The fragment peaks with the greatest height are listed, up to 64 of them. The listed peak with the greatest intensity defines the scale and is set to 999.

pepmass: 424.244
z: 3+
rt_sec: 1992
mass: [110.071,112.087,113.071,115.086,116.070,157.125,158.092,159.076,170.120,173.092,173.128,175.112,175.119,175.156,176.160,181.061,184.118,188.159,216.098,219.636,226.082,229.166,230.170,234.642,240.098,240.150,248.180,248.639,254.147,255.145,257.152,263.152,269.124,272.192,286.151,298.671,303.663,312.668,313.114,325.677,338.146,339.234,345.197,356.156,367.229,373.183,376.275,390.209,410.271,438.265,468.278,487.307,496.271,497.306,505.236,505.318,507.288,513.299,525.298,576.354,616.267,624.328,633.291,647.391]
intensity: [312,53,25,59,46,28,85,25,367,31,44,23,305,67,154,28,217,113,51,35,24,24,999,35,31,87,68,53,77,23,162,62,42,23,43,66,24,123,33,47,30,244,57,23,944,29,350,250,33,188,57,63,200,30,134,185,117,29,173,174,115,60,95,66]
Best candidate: [+229.1629]-HEQAAEK[+229.1629]
Reliability: highly likely, 95%
PTMs: a TMT 6/10/11-plex tag on the N-terminus and a TMT 6/10/11-plex tag on K7; Calculated monoisotopic mass: 1269.7083 Da; Cleavages seen: 6 of 6; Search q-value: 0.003; Protein: Protein WWC3 (WWC3, Q9ULE0); Species: Homo sapiens; Observed mass: 1269.710 Da; Residues whose order the peaks leave open: none
Explained peaks:
376.275 → y1
505.318 → y2
576.354 → y3
647.391 → y4
367.229 → b1
184.118 → b1^2+
496.271 → b2
248.639 → b2^2+
624.328 → b3
312.668 → b3^2+
487.307 → y2-H2O
303.663 → b3-H2O^2+
339.234 → a1
468.278 → a2
110.071 → imm H
230.170 → tag ion

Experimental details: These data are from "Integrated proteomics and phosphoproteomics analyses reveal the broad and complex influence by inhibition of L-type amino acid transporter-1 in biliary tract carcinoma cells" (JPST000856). Biological source: Homo sapiens. The sample: strain: KKU-213; material: biliary tract cancer cells; extract: whole proteome. Digestion enzyme: trypsin. These spectra were measured on Q Exactive.